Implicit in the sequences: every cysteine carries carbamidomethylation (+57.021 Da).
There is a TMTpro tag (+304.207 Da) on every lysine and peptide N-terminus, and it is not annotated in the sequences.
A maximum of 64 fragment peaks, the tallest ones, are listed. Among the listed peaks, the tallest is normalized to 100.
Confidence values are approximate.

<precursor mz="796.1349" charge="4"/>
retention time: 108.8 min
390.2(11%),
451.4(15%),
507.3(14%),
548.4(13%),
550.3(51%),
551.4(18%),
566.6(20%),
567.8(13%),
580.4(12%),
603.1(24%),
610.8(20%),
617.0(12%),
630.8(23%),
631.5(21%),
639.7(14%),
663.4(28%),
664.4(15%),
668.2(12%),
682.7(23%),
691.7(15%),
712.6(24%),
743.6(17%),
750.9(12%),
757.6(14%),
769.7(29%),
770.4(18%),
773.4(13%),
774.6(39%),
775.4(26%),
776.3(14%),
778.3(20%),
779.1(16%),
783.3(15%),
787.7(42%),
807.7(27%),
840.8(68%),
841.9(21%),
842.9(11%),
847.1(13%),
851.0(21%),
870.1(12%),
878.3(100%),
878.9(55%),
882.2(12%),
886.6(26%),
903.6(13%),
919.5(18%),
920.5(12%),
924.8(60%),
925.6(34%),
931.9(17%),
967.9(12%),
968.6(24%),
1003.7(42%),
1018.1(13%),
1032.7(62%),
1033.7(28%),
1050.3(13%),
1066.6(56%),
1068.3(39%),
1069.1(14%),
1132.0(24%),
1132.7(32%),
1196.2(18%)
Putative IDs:
1. SDPEELREPQQSFSEAQQQLCNTR, probability 99%
PTMs: only the fixed ones
Elemental formula: C125[13C]7H210N38[15N]2O49S
Precursor mass error: +1.2 ppm
Share of listed intensity explained: 28%
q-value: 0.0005
From protein: Golgin subfamily B member 1 (GOLGB1, Q14789)
Residues: 3124-3147
Measured neutral mass: 3180.510 Da
Order taken from the database: S1-D2, P3-R7, E8-Q10, S14-E15, N22-R24
What each peak is: y3 (390.2), b2 (507.3), y4 (550.3), y4 13C (551.4), b7^2 (566.6), y5 (663.4), y5 13C (664.4), b10^2 (743.6), y6-H2O (773.4), b11^2 (807.7), b12^2 (851.0), y7 (919.5), y7 13C (920.5), b13^2 (924.8), b15^2 (1032.7), b16^2 (1068.3), b18^2 (1196.2)

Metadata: Source species: Homo sapiens. Conditions of this sample: strain: HEK293A; material: cells; extract: streptavidin pulldown of biotinylated proteins; multiplexed conditions: Galphaq(Q209L)-TurboID, Galphaq(wild type)-TurboID, TurboID-CaaX control. The digest was prepared with trypsin. Spectra were acquired by CID fragmentation; the instrument was Orbitrap Fusion. Fragments were measured at unit resolution, so match them within 0.5 m/z.